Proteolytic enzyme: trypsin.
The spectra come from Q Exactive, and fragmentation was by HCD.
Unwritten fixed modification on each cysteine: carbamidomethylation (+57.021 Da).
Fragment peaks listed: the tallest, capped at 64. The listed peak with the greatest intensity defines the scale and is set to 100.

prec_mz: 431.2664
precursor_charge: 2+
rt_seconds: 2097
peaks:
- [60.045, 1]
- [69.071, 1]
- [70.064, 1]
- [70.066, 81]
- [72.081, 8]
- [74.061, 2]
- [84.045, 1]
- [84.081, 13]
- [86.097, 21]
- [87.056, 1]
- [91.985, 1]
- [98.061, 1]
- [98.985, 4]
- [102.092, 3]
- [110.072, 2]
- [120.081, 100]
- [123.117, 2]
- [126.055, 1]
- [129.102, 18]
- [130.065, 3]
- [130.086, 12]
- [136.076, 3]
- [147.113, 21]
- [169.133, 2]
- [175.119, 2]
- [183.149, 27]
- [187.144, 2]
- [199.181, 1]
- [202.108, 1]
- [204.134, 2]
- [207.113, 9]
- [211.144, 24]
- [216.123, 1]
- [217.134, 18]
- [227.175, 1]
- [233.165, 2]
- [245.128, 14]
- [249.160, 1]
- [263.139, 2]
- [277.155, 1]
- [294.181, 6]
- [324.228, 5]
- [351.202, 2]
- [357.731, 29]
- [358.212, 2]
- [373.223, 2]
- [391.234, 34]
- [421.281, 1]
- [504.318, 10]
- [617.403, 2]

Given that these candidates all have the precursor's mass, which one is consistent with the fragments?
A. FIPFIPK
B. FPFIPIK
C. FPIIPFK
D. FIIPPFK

C, namely FPIIPFK. Matched b and y ions stand at 4 for A, 4 for B, 8 for C and 4 for D.

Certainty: 99%
Assignments: y1 = 147.113, y2 = 294.181, y3 = 391.234, y4 = 504.318, y5 = 617.403, y6++ = 357.731, b2 = 245.128, b3 = 358.212, y1-H2O = 129.102, y1-NH3 = 130.086, y2-NH3 = 277.155, y3-H2O = 373.223, a2 = 217.134, internal PI-CO = 183.149, internal II-CO = 199.181, internal PI = 211.144, internal II = 227.175, internal PII = 324.228, internal PIIP = 421.281, immonium P = 70.066, immonium K-NH3 = 84.081, immonium L/I = 86.097, immonium F = 120.081